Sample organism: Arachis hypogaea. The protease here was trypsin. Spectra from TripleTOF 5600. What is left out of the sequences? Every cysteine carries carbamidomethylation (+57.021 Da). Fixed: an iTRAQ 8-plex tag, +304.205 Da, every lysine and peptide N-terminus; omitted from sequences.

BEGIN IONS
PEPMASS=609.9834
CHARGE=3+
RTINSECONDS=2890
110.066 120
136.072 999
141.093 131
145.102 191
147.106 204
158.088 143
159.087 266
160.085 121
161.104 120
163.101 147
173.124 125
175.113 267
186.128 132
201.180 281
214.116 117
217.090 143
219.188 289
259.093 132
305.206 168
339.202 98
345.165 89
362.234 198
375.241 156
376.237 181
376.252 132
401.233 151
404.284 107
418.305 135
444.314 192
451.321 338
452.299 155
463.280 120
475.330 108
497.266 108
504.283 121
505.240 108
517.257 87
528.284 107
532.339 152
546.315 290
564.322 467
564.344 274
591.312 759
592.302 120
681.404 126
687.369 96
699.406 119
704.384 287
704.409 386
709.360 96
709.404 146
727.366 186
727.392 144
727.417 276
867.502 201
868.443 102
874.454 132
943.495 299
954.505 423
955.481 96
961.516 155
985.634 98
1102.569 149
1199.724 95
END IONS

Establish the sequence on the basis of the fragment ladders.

The precursor ion at m/z 609.9834 carries charge 3+, so its neutral mass is 1826.928 Da.

y series (read from the C-terminus; start 19.018, water plus a proton):
y? 375.241: +356.223 = a gap, not read here
y? 504.283: +129.042 = E
y? 591.312: +87.029 = S
y? 704.384: +113.072 = L/I
End of the y ladder to MH+: 1123.55 = a gap, not read here

The b ladder begins at 1.007 (a proton) and is read from the N-terminus:
b1 376.252: +375.245 = A with the terminal +304.21
b2 463.280: +87.028 = S
b3 564.322: +101.042 = T
b4 727.392: +163.070 = Y
b5 874.454: +147.062 = F

Given the precursor mass, the b ion at 874.454 and the y ion at 704.384 break bonds that are 250.10 apart: a gap (could be S + Y, in either order)

Reading, N- to C-terminus: ASTYF<250.10>LSE<356.223> (unresolved stretches are given as masses). Any L could be I.

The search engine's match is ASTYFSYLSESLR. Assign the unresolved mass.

SY weighs 250.095, for the gap of 250.10.
SLR weighs 356.217, for the gap of 356.223.
Its calculated mass is 1826.936 Da, and the precursor gives 1826.928.

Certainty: firm
Identified fragments: y_5 (591.31), b_3 (564.32), y_8 (954.51), b_6-H2O (943.50), b_3-H2O (546.32), y_6 (704.38), y_3 (375.24), b_4 (727.39), b_5 (874.45), b_1 (376.25), y_4 (504.28), b_2 (463.28), y_6-NH3 (687.37)